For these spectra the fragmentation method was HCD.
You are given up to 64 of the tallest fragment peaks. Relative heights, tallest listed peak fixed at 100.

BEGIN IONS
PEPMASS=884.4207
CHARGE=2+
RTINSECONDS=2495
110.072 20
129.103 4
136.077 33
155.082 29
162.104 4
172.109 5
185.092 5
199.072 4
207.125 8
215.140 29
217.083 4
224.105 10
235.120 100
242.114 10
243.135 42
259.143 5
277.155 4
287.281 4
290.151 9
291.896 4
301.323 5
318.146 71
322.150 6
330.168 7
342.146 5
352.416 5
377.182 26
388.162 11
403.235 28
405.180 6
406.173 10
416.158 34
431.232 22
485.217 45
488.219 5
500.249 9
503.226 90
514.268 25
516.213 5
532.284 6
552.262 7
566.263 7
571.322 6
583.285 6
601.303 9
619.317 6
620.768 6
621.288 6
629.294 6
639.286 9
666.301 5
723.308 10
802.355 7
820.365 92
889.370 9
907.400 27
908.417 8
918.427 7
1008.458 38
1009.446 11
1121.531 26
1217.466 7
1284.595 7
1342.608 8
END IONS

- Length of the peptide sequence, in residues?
  It contains 16 residues.

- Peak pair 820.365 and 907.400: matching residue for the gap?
  The difference is 87.035, which corresponds to serine (S), residue mass 87.032.

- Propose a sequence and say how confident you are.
  IESPGYLTSPGYPHSY, 99%

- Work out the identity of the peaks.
  immonium H 110.072
immonium Y 136.077
PG internal 155.082
SP internal 185.092
ES-H2O internal 199.072
PH-CO internal 207.125
a2 215.140
ES internal 217.083
SPG-H2O internal 224.105
PH internal 235.120
SPG internal 242.114
b2 243.135
YL internal 277.155
PGY internal 318.146
PHS internal 322.150
b3 330.168
y3-H2O 388.162
SPGY internal 405.180
y3 406.173
PGYL internal 431.232
y4-H2O 485.217
y4 503.226
y10-H2O^2 552.262
b6-H2O 629.294
y6 723.308
y7-H2O 802.355
y7 820.365
y8 907.400
y9 1008.458
y10 1121.531
y11 1284.595

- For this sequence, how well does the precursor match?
  Taking 884.4149 as the calculated m/z, the error equals +6.6 ppm.

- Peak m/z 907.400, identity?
  At m/z 907.400 the ion is y8, which denotes the last 8 residues (SPGYPHSY), charge 1+.

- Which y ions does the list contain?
  y3, y4, y6, y7, y8, y9, y10 and y11.

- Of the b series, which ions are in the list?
  b2 and b3.